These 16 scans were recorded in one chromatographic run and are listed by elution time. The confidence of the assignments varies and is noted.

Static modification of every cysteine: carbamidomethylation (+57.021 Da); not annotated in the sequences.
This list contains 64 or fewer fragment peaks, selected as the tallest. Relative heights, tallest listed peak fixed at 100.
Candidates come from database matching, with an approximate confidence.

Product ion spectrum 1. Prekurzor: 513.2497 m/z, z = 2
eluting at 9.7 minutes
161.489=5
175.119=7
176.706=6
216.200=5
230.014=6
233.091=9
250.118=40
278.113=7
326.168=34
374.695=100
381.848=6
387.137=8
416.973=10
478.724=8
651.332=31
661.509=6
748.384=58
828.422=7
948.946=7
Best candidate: NYPPGQHGR
Confidence in the match: high, 90%
Other candidates: none in contention
Explained peaks:
- 175.119: y1
- 250.118: a2
- 278.113: b2
- 326.168: y6 2+
- 374.695: y7 2+
- 651.332: y6
- 748.384: y7

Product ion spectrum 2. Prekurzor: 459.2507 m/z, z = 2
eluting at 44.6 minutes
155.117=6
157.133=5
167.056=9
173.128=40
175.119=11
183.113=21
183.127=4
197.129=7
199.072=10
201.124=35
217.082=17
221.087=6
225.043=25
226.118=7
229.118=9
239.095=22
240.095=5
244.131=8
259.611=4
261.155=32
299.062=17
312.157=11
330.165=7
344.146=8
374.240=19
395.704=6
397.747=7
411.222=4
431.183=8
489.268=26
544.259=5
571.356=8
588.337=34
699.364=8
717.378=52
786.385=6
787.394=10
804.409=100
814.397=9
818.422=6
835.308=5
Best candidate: LSEVDLNK
Confidence in the match: very high, 99%
Other candidates: none in contention
Explained peaks:
- 173.128: a2
- 183.113: b2-H2O
- 199.072: int(SE-H2O)
- 201.124: b2
- 217.082: int(SE)
- 229.118: int(EV)
- 244.131: y2-NH3
- 261.155: y2
- 312.157: b3-H2O
- 330.165: b3
- 344.146: int(EVD)
- 374.240: y3
- 411.222: b4-H2O
- 489.268: y4
- 544.259: b5
- 588.337: y5
- 699.364: y6-H2O
- 717.378: y6
- 787.394: y7-NH3
- 804.409: y7

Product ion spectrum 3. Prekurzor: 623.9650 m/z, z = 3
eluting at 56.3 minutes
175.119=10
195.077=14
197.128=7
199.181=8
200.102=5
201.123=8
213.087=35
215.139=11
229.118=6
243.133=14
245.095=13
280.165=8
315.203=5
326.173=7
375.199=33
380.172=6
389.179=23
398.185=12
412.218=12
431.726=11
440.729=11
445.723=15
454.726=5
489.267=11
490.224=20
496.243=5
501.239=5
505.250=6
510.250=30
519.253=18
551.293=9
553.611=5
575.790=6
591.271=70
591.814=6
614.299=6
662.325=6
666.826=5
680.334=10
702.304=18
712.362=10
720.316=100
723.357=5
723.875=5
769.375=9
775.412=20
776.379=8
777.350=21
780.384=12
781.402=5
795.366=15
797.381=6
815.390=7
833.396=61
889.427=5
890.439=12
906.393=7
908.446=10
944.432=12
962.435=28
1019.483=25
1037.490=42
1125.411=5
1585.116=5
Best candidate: EGKHVEDIEIETDAER
Confidence in the match: very high, 99%
Other candidates: none in contention
Explained peaks:
- 175.119: y1
- 201.123: int(VE-CO)
- 215.139: int(IE-CO)
- 229.118: int(VE)
- 243.133: int(IE)
- 375.199: y3
- 389.179: b7-H2O 2+
- 398.185: b7 2+
- 445.723: b8-H2O 2+
- 454.726: b8 2+
- 490.224: y4
- 519.253: b9 2+
- 551.293: b5
- 575.790: b10 2+
- 591.271: y5
- 662.325: b6-H2O
- 680.334: b6
- 702.304: y6-H2O
- 720.316: y6
- 777.350: b7-H2O
- 795.366: b7
- 815.390: y7-H2O
- 833.396: y7
- 890.439: b8-H2O
- 908.446: b8
- 944.432: y8-H2O
- 962.435: y8
- 1019.483: b9-H2O
- 1037.490: b9

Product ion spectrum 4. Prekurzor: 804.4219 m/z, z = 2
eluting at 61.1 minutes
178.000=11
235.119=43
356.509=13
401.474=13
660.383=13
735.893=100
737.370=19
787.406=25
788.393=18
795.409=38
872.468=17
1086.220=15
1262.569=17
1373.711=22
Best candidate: HPPIQYPDWQAKK
Confidence in the match: high, 90%
Other candidates: none in contention
Explained peaks:
- 235.119: b2
- 660.383: y5
- 735.893: y12 2+
- 795.409: parent-H2O 2+
- 872.468: y7
- 1373.711: y11

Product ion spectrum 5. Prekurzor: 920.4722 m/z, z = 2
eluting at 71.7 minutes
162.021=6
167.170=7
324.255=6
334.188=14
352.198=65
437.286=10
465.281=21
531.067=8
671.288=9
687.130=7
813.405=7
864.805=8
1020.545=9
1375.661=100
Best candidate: ITHIPTGITVSCQQER
Confidence in the match: low, 60%
Other candidates: none in contention
Explained peaks:
- 334.188: b3-H2O
- 352.198: b3
- 437.286: a4
- 465.281: b4
- 813.405: y14 2+
- 1375.661: y12

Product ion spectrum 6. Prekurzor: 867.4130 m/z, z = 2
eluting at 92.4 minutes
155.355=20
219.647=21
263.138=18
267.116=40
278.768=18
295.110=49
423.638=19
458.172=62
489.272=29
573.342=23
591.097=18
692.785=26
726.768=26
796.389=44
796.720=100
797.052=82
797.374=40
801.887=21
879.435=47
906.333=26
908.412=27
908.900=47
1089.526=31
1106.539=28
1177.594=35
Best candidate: MYYVAQVIKDECSK
Confidence in the match: high, 90%
Other candidates: none in contention
Explained peaks:
- 267.116: a2
- 295.110: b2
- 458.172: b3
- 801.887: y13 2+
- 879.435: y7
- 1089.526: y9-NH3
- 1106.539: y9
- 1177.594: y10

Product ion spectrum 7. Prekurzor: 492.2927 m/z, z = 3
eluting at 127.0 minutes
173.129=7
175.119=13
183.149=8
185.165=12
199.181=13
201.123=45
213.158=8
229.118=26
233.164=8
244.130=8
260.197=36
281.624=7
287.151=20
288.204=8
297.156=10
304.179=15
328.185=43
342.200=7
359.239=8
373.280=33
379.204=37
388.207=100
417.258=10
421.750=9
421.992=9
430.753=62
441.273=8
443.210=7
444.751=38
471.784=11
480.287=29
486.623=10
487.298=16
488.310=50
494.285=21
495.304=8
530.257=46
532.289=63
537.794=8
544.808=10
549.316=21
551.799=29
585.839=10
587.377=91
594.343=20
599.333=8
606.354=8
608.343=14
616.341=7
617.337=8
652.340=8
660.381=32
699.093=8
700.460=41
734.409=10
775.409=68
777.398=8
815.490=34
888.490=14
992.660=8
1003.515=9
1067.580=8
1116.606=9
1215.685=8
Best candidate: FRLDKDIVDLLK
Confidence in the match: very high, 99%
Other candidates: none in contention
Explained peaks:
- 185.165: int(IV-CO)
- 201.123: int(LD-CO)
- 213.158: int(IV)
- 229.118: int(LD)
- 244.130: int(DK)
- 260.197: y2
- 287.151: b2-NH3
- 304.179: b2
- 328.185: int(DIV)
- 342.200: int(DLL)
- 373.280: y3
- 379.204: b6-H2O 2+
- 388.207: b6 2+
- 417.258: b3
- 441.273: int(IVDL)
- 444.751: b7 2+
- 486.623: parent-NH3 3+
- 488.310: y4
- 494.285: b8 2+
- 532.289: b4
- 551.799: b9 2+
- 587.377: y5
- 599.333: b10-H2O 2+
- 608.343: b10 2+
- 660.381: b5
- 700.460: y6
- 775.409: b6
- 815.490: y7
- 888.490: b7
- 1215.685: b10

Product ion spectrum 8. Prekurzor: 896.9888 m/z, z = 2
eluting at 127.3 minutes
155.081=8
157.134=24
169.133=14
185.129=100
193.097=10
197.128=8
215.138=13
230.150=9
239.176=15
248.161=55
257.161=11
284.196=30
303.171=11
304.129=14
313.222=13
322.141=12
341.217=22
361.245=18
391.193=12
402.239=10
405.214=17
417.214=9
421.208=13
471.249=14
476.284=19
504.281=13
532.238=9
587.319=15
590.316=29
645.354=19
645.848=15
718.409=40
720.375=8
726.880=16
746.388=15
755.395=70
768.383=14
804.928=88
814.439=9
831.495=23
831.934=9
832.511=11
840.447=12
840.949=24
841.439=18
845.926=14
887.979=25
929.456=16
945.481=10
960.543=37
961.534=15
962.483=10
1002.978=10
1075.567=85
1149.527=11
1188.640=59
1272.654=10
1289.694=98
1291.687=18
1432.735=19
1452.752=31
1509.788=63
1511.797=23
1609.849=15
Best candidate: LAVGYTLDELKNDITK
Confidence in the match: very high, 99%
Other candidates: none in contention
Explained peaks:
- 157.134: a2
- 185.129: b2
- 197.128: int(TL-H2O)
- 215.138: int(TL)
- 230.150: y2-H2O
- 248.161: y2
- 284.196: b3
- 304.129: int(GYT-H2O)
- 313.222: a4
- 322.141: int(GYT)
- 341.217: b4
- 361.245: y3
- 421.208: int(VGYT)
- 476.284: a5
- 504.281: b5
- 587.319: b6-H2O
- 590.316: y5
- 645.354: y11 2+
- 718.409: b7
- 726.880: y12 2+
- 746.388: y13-H2O 2+
- 755.395: y13 2+
- 804.928: y14 2+
- 831.495: y7
- 831.934: y15-NH3 2+
- 840.447: y15 2+
- 887.979: parent-H2O 2+
- 960.543: y8
- 962.483: b9
- 1075.567: b10
- 1188.640: y10
- 1272.654: y11-NH3
- 1289.694: y11
- 1432.735: b13
- 1452.752: y12
- 1509.788: y13

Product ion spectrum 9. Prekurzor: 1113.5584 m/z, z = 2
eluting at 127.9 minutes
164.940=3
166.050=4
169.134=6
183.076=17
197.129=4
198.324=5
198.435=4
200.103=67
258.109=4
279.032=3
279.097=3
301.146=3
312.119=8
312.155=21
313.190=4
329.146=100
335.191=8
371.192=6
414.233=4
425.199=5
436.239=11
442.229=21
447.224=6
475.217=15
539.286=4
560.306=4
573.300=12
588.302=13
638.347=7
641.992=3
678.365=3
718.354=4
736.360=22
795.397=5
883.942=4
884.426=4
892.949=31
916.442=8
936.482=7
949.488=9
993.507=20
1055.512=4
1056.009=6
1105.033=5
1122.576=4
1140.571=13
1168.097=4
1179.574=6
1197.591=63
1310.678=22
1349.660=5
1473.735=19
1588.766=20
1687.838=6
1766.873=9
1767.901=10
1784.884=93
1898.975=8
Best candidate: AQELPVDYIGFGSIYHTSTK
Confidence in the match: very high, 99%
Other candidates: none in contention
Explained peaks:
- 169.134: int(PV-CO)
- 183.076: b2-NH3
- 197.129: int(PV)
- 200.103: b2
- 258.109: int(QE)
- 279.097: int(DY)
- 301.146: a3
- 312.119: b3-NH3
- 312.155: int(PVD)
- 329.146: b3
- 335.191: y3
- 371.192: int(QEL)
- 414.233: a4
- 425.199: b4-NH3
- 436.239: y4
- 442.229: b4
- 475.217: int(PVDY)
- 539.286: b5
- 573.300: y5
- 588.302: int(PVDYI)
- 638.347: b6
- 718.354: y6-H2O
- 736.360: y6
- 883.942: y16-H2O 2+
- 884.426: y16-NH3 2+
- 892.949: y16 2+
- 916.442: b8
- 936.482: y8
- 949.488: y17 2+
- 993.507: y9
- 1105.033: parent-NH3 2+
- 1140.571: y10
- 1179.574: y11-H2O
- 1197.591: y11
- 1310.678: y12
- 1473.735: y13
- 1588.766: y14
- 1687.838: y15
- 1766.873: y16-H2O
- 1784.884: y16

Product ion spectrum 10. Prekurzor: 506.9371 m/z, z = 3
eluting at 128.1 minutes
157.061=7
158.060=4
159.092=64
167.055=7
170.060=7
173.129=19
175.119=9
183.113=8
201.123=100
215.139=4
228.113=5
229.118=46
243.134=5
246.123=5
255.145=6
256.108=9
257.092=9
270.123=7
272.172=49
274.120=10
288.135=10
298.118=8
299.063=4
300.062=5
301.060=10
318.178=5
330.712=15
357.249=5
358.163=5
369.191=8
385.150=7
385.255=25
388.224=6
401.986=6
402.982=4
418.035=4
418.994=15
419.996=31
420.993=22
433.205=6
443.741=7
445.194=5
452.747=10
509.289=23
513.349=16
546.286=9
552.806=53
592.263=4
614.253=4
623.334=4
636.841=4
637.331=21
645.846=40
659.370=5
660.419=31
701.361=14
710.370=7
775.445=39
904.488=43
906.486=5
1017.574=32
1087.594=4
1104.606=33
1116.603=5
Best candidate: VEWSLEDFKIPR
Confidence in the match: very high, 99%
Other candidates: none in contention
Explained peaks:
- 159.092: imm(W)
- 175.119: y1
- 201.123: a2
- 215.139: int(LE-CO)
- 229.118: b2
- 243.134: int(LE)
- 246.123: int(WS-CO)
- 255.145: y2-NH3
- 256.108: int(WS-H2O)
- 272.172: y2
- 274.120: int(WS)
- 330.712: y5 2+
- 358.163: int(LED)
- 385.255: y3
- 388.224: y6 2+
- 443.741: y7-H2O 2+
- 445.194: int(SLED)
- 452.747: y7 2+
- 509.289: y8 2+
- 513.349: y4
- 552.806: y9 2+
- 636.841: y10-H2O 2+
- 637.331: y10-NH3 2+
- 645.846: y10 2+
- 660.419: y5
- 701.361: y11-H2O 2+
- 710.370: y11 2+
- 775.445: y6
- 904.488: y7
- 1017.574: y8
- 1104.606: y9

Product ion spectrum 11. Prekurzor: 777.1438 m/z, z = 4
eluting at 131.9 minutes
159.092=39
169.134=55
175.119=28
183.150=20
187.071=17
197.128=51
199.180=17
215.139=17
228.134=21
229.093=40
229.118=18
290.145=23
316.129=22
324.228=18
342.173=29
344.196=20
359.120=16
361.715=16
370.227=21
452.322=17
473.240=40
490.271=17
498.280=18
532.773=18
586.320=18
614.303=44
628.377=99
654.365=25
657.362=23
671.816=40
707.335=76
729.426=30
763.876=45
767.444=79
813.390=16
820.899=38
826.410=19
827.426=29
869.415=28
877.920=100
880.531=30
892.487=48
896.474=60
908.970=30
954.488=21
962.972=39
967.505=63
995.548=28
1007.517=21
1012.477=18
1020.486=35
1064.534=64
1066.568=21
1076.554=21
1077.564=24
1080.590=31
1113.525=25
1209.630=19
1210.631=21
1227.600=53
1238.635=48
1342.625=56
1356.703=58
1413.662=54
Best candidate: WEKPILIDADGINNLADYGDYTPLKDR
Confidence in the match: very high, 99%
Other candidates: none in contention
Explained peaks:
- 159.092: imm(W)
- 175.119: y1
- 187.071: int(DA)
- 228.134: int(IN)
- 229.093: int(NN)
- 229.118: int(ID)
- 290.145: y2
- 316.129: b2
- 324.228: int(PIL)
- 359.120: int(DADG)
- 452.322: int(KPIL)
- 498.280: b8 2+
- 532.773: y9 2+
- 614.303: y10 2+
- 628.377: y5
- 654.365: b5
- 671.816: y11 2+
- 707.335: y12 2+
- 729.426: y6
- 763.876: y13 2+
- 767.444: b6
- 820.899: y14 2+
- 877.920: y15 2+
- 880.531: b7
- 892.487: y7
- 962.972: y17 2+
- 995.548: b8
- 1007.517: y8
- 1020.486: y18 2+
- 1064.534: y9
- 1113.525: y20 2+
- 1227.600: y10
- 1238.635: b11
- 1342.625: y11
- 1413.662: y12

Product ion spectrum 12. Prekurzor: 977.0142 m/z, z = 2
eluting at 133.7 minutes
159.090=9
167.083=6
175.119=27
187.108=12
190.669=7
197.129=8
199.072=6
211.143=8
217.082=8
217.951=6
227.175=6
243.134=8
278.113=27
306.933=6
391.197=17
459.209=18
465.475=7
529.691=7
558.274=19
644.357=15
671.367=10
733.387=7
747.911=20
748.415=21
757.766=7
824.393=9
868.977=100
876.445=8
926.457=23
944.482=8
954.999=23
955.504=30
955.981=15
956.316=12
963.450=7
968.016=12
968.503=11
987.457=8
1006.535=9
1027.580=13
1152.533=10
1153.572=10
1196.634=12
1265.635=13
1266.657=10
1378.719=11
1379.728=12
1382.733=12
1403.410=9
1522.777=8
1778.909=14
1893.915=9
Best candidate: TDLEVILSRPSYFWAR
Confidence in the match: high, 90%
Other candidates: none in contention
Explained peaks:
- 159.090: imm(W)
- 175.119: y1
- 199.072: b2-H2O
- 217.082: b2
- 227.175: int(IL)
- 243.134: int(LE)
- 459.209: b4
- 558.274: b5
- 671.367: b6
- 747.911: y12 2+
- 748.415: y12 2+ iso1
- 868.977: y14 2+
- 926.457: y7
- 968.016: parent-H2O 2+
- 968.503: parent-NH3 2+
- 1027.580: b9
- 1265.635: y10-NH3
- 1378.719: y11-NH3
- 1379.728: y11-NH3 iso1
- 1778.909: b15

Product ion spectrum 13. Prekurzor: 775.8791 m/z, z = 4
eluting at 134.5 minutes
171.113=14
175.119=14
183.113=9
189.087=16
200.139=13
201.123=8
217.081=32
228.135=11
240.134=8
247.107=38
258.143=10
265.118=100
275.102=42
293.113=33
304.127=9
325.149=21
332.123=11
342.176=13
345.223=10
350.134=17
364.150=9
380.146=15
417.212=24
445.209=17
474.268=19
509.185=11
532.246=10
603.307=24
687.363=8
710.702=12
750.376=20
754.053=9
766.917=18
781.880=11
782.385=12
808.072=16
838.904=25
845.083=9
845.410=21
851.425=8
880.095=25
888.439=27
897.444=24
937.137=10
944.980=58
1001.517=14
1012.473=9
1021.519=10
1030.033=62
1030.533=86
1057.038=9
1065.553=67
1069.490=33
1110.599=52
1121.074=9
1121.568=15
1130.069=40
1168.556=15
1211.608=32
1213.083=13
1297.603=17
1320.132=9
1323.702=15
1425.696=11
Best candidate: EYGLSEYEAGILVNHKEVGDFFEEAVR
Confidence in the match: very high, 99%
Other candidates: none in contention
Explained peaks:
- 171.113: int(GL)
- 175.119: y1
- 183.113: int(LS-H2O)
- 189.087: int(SE-CO)
- 201.123: int(LS)
- 217.081: int(SE)
- 240.134: int(KE-H2O)
- 258.143: int(KE)
- 265.118: a2
- 275.102: b2-H2O
- 293.113: b2
- 332.123: b3-H2O
- 345.223: y3
- 350.134: b3
- 364.150: int(YEA)
- 380.146: int(SEY)
- 445.209: b4-H2O
- 474.268: y4
- 509.185: int(SEYE)
- 603.307: y5
- 710.702: y19 3+
- 750.376: y6
- 781.880: y13 2+
- 782.385: y13 2+ iso1
- 808.072: y21 3+
- 838.904: y14 2+
- 880.095: y23 3+
- 888.439: y15 2+
- 897.444: y7
- 944.980: y16 2+
- 1001.517: y17 2+
- 1012.473: y8
- 1021.519: y18-NH3 2+
- 1030.033: y18 2+
- 1030.533: y18 2+ iso1
- 1057.038: y19-NH3 2+
- 1065.553: y19 2+
- 1069.490: y9
- 1121.074: y20-H2O 2+
- 1121.568: y20-NH3 2+
- 1130.069: y20 2+
- 1168.556: y10
- 1211.608: y21 2+
- 1297.603: y11
- 1425.696: y12

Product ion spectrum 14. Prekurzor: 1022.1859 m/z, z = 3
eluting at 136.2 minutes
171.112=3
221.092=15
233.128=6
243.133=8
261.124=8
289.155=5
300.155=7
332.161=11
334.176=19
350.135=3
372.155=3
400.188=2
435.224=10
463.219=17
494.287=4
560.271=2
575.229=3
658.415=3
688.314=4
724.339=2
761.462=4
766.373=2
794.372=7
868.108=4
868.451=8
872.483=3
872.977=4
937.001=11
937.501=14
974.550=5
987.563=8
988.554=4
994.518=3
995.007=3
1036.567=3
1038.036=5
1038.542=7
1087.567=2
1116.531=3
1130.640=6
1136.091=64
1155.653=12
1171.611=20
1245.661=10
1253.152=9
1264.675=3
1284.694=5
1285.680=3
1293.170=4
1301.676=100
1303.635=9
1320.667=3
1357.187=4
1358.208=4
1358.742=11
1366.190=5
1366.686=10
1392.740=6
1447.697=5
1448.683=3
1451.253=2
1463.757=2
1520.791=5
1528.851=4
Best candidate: YGLEPYAPVSDEGRFVEPAPEFLINVR
Confidence in the match: very high, 99%
Other candidates: none in contention
Explained peaks:
- 171.112: int(GL)
- 221.092: b2
- 233.128: int(PY-CO)
- 243.133: int(LE)
- 261.124: int(PY)
- 300.155: int(GLE)
- 332.161: int(PYA)
- 334.176: b3
- 435.224: a4
- 463.219: b4
- 494.287: y8 2+
- 560.271: b5
- 761.462: y6
- 766.373: a7
- 794.372: b7
- 872.483: y15 2+
- 937.001: y16 2+
- 937.501: y16 2+ iso1
- 987.563: y8
- 994.518: y17 2+
- 1038.036: y18 2+
- 1038.542: y18 2+ iso1
- 1087.567: y19 2+
- 1136.091: y20 2+
- 1155.653: y10
- 1171.611: y21 2+
- 1253.152: y22 2+
- 1284.694: y11
- 1293.170: y23-NH3 2+
- 1301.676: y23 2+
- 1357.187: y24-H2O 2+
- 1366.190: y24 2+
- 1366.686: y24 2+ iso1
- 1451.253: y26 2+

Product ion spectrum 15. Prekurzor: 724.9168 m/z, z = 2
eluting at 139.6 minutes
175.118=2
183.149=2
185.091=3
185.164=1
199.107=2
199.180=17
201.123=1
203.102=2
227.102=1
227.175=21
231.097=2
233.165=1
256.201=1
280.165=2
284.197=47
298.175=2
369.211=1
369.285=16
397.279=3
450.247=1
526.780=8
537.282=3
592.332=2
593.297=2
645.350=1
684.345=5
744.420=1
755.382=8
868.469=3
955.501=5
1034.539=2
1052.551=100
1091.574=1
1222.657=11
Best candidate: ILGIPSIAFSAFGR
Confidence in the match: very high, 99%
Other candidates: none in contention
Explained peaks:
- 175.118: y1
- 185.091: int(PS)
- 199.180: a2
- 201.123: int(SI)
- 227.175: b2
- 256.201: a3
- 280.165: int(IPS-H2O)
- 284.197: b3
- 298.175: int(IPS)
- 369.211: int(PSIA)
- 369.285: a4
- 397.279: b4
- 450.247: y4
- 526.780: y10 2+
- 537.282: y5
- 684.345: y6
- 755.382: y7
- 868.469: y8
- 955.501: y9
- 1034.539: y10-H2O
- 1052.551: y10
- 1222.657: y12

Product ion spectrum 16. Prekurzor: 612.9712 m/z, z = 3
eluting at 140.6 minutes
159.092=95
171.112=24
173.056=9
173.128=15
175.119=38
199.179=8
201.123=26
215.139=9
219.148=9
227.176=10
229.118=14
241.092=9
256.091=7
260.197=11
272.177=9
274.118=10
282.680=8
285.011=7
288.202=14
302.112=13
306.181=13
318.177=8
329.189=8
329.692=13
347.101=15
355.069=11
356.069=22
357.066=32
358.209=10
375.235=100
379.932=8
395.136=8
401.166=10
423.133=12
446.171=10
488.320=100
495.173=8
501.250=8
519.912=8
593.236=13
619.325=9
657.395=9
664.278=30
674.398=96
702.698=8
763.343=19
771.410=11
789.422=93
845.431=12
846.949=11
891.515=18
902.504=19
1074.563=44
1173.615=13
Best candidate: AVFDCAVGDLDWISLR
Confidence in the match: very high, 99%
Other candidates: none in contention
Explained peaks:
- 159.092: imm(W)
- 171.112: b2
- 173.056: int(GD)
- 173.128: int(IS-CO)
- 175.119: y1
- 201.123: int(IS)
- 229.118: int(DL)
- 274.118: int(DW-CO)
- 288.202: y2
- 302.112: int(DW)
- 318.177: b3
- 329.189: y5-NH3 2+
- 347.101: int(DCA)
- 358.209: y3-NH3
- 375.235: y3
- 401.166: int(GDLD)
- 423.133: int(FDC)
- 446.171: int(DCAV)
- 488.320: y4
- 593.236: b5
- 664.278: b6
- 674.398: y5
- 763.343: b7
- 771.410: y6-H2O
- 789.422: y6
- 902.504: y7
- 1074.563: y9
- 1173.615: y10

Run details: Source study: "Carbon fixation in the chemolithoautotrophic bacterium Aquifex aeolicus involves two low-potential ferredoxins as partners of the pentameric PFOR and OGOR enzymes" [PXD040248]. Species sampled: Aquifex aeolicus. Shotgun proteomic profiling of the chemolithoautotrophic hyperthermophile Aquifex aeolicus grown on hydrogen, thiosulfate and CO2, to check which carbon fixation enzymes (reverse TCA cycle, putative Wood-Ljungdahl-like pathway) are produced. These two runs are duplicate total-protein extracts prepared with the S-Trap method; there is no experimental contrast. Sample details: strain: VF5; material: cells; medium: SME mineral medium with H2/CO2 and thiosulfate; time: late exponential phase; extract: soluble fraction. Cleaved with trypsin. Instrument: Q Exactive; fragmentation: HCD.